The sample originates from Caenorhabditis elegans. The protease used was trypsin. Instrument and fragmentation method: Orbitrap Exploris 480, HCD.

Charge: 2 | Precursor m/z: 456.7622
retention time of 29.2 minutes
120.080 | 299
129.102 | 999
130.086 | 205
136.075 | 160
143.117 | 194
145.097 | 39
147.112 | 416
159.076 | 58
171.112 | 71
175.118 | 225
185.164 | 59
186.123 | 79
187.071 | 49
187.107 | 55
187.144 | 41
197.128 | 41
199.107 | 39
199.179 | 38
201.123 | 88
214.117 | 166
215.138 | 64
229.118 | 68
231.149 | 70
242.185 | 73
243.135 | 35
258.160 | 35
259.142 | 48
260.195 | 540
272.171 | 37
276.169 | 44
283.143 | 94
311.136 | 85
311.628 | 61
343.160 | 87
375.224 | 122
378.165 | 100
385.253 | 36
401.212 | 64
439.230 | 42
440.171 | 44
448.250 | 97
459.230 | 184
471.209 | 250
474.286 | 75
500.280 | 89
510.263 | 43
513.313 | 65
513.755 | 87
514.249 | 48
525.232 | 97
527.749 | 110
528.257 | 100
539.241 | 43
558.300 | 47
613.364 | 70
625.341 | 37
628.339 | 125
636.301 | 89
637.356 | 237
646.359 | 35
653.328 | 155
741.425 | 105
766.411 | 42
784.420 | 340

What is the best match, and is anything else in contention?
KFYVDLK
Estimated confidence: 0.99
Alternative assignments: -

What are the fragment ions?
[(147.112, "y1 +K"), (260.195, "y2 +L"), (375.224, "y3 +D"), (474.286, "y4 +V"), (637.356, "y5 +Y"), (784.420, "y6 +F"), (276.169, "b2 +KF"), (439.230, "b3 +Y"), (653.328, "b5 +VD"), (766.411, "b6 +L"), (129.102, "y1-18"), (130.086, "y1-17"), (242.185, "y2-18"), (258.160, "b2-18"), (259.142, "b2-17"), (636.301, "b5-17"), (448.250, "precursor-17^2+"), (378.165, "YVD internal"), (525.232, "FYVD internal"), (120.080, "immonium F"), (136.075, "immonium Y")]

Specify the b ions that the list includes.
b2, b3, b5 and b6.

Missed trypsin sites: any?
Missed sites: 1, after K1.

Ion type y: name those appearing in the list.
y1, y2, y3, y4, y5 and y6.